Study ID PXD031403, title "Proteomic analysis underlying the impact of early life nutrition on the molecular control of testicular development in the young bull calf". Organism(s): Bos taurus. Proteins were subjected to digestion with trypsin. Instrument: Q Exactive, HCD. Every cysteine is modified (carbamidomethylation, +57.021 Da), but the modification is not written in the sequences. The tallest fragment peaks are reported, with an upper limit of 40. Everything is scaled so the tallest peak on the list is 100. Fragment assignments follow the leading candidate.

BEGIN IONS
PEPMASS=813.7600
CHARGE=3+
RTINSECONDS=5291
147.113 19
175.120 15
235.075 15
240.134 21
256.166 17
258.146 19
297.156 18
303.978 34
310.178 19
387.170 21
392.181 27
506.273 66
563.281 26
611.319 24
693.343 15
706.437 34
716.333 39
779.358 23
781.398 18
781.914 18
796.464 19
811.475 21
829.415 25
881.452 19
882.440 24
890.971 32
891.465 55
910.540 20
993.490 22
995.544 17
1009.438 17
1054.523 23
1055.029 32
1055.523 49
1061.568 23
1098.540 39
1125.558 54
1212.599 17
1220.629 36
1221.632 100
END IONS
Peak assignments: 147.113 y_1, 310.178 y_2, 716.333 y_6, 829.415 y_7, 1125.558 y_10, 563.281 y_10^2, 1212.599 y_11, 256.166 b_3, 811.475 b_9, 910.540 b_10, 1061.568 y_10-CH4SO, 297.156 int(PAQ), 387.170 int(MSPA)
Matches:
1) IAALQSAGVVVSMSPAQLGTTM[Oxidation]YK [0.90]
Chemical formula: C106H179N27O34S2
Mass error: +1.3 ppm
Explained intensity: 28%
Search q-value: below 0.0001
Precursor neutral mass: 2438.258 Da